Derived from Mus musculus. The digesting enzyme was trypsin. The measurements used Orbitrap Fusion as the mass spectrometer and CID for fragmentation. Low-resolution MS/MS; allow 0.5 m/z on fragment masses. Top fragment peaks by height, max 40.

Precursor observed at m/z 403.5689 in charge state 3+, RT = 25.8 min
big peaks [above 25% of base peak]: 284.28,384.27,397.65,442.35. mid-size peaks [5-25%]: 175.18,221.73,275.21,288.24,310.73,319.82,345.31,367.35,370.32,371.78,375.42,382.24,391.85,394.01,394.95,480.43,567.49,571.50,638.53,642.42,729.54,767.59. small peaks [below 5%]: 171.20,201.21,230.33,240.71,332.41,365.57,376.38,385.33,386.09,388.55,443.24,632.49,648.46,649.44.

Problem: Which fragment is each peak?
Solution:
* 175.18 = y1 +R
* 288.24 = y2 +L
* 345.31 = y3 +G
* 442.35 = y4 +P
* 221.73 = y4^2
* 571.50 = y5 +E
* 642.42 = y6 +A
* 729.54 = y7 +S
* 365.57 = y7^2
* 367.35 = b1 +(tmt)-H
* 480.43 = b2 +L
* 240.71 = b2^2
* 567.49 = b3 +S
* 284.28 = b3^2
* 638.53 = b4 +A
* 319.82 = b4^2
* 767.59 = b5 +E
* 384.27 = b5^2
* 310.73 = b4-H2O^2
* 375.42 = b5-H2O^2
* 397.65 = parent-H2O^3
* 443.24 = y4 iso1

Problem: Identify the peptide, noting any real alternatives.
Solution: {"(tmt)-HLSAEPGLR": 0.99}